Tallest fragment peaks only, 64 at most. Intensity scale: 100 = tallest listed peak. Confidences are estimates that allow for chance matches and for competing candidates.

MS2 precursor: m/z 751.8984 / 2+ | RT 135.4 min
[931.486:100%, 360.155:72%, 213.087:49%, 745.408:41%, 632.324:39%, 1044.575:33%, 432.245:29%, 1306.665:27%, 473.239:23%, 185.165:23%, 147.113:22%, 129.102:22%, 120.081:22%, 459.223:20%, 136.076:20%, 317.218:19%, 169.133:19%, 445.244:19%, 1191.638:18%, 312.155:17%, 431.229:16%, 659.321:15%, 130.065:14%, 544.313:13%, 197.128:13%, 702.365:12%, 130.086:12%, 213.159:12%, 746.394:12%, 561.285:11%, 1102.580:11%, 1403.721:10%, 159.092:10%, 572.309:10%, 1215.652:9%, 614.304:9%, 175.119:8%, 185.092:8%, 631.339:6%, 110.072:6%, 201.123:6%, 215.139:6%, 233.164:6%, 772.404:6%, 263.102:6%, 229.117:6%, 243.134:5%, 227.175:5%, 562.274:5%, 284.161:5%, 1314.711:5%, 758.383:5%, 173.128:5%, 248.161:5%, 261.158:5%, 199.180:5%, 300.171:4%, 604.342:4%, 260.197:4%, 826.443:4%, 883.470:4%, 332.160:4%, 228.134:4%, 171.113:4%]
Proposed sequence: VPDFIWIAEDGLK [very strong, 99%]
Mods: none
Chemical formula: C72H107N15O20
Mass error: +0.4 ppm
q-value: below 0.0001
Assignments:
- 120.08: F immonium
- 129.10: y1-H2O
- 130.09: y1-NH3
- 147.11: y1
- 159.09: W immonium
- 169.13: a2
- 171.11: int(GL)
- 185.09: int(PD-CO)
- 197.13: b2
- 213.09: int(PD)
- 233.16: int(FI-CO)
- 260.20: y2
- 261.16: int(FI)
- 263.10: int(DF)
- 284.16: a3
- 300.17: int(IW)
- 312.16: b3
- 317.22: y3
- 360.16: int(PDF)
- 431.23: a4
- 432.25: y4
- 459.22: b4
- 473.24: int(PDFI)
- 544.31: a5
- 561.29: y5
- 572.31: b5
- 632.32: y6
- 659.32: int(PDFIW)
- 702.37: y12^2
- 745.41: y7
- 758.38: b6
- 772.40: int(PDFIWI)
- 931.49: y8
- 1044.58: y9
- 1191.64: y10
- 1306.67: y11
- 1403.72: y12

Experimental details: Species sampled: Arabidopsis thaliana. Seedlings grown 8 days in liquid medium, labelled 6 h with 100 µM biotin (optionally 1 h cycloheximide pre-treatment); streptavidin purification of biotinylated proteins, on-bead trypsin digestion; EASY-nLC 1000 with Q Exactive Plus. Sample details: material: seedlings; time: 8 days growth, 6 h biotin labelling; medium: liquid medium; extract: streptavidin-purified biotinylated proteins, on-bead trypsin digest. enzyme=trypsin. Instrument of acquisition: Q Exactive Plus.